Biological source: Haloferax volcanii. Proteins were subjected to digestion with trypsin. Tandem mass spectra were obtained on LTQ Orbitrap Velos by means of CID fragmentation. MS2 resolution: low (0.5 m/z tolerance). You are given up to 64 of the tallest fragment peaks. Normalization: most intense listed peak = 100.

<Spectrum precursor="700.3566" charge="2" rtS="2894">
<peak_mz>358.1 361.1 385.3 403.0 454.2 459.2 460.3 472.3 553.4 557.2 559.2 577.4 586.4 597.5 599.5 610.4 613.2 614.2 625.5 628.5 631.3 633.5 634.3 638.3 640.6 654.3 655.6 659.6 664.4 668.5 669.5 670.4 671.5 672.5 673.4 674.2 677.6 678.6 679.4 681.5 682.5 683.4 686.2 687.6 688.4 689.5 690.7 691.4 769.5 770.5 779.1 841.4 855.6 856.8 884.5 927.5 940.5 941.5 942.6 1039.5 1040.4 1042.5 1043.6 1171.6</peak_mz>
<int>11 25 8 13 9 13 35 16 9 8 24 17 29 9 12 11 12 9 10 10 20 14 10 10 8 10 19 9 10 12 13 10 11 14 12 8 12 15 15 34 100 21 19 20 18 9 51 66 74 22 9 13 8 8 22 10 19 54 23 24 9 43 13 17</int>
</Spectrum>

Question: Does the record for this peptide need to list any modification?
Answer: None to report.

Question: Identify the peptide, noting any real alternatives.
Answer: DIETGDPIVVEGR - 0.99

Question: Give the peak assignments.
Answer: y3+ (361.1); y4+ (460.3); y5+ (559.2); y6+ (672.5); y7+ (769.5); y7++ (385.3); y8+ (884.5); y9+ (941.5); y10+ (1042.5); y11+ (1171.6); y11++ (586.4); b3+ (358.1); b4+ (459.2); b6+ (631.3); b8+ (841.4); b9+ (940.5); b10+ (1039.5); b6-H2O+ (613.2); precursor-H2O++ (691.4); y7+ 13C (770.5); y9+ 13C (942.6); b10+ 13C (1040.4); y10+ 13C (1043.6)

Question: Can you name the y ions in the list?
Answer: y3, y4, y5, y6, y7, y8, y9, y10 and y11.